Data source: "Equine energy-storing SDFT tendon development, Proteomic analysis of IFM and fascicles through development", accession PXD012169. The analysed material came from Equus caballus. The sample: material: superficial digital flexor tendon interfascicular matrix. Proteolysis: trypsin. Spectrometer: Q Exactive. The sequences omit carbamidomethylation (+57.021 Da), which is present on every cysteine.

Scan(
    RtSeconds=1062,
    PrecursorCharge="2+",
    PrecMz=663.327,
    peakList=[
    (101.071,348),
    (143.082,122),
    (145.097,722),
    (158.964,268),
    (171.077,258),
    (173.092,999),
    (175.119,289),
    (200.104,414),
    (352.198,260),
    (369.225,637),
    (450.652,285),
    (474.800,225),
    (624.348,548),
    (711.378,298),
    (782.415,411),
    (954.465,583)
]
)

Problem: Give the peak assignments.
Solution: 175.12: y_1 +R; 369.23: y_3 +PP; 624.35: y_6 +PGT; 711.38: y_7 +S; 782.42: y_8 +A; 954.47: y_10 +GD; 173.09: b_2 +TA; 352.20: y_3-NH3; 145.10: a_2; 143.08: int(AA); 200.10: int(AQ); 101.07: imm(Q)

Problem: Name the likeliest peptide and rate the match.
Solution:
1) TAAQGDASPGTPPR [very high, 99%]

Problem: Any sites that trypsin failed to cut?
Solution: The peptide contains none.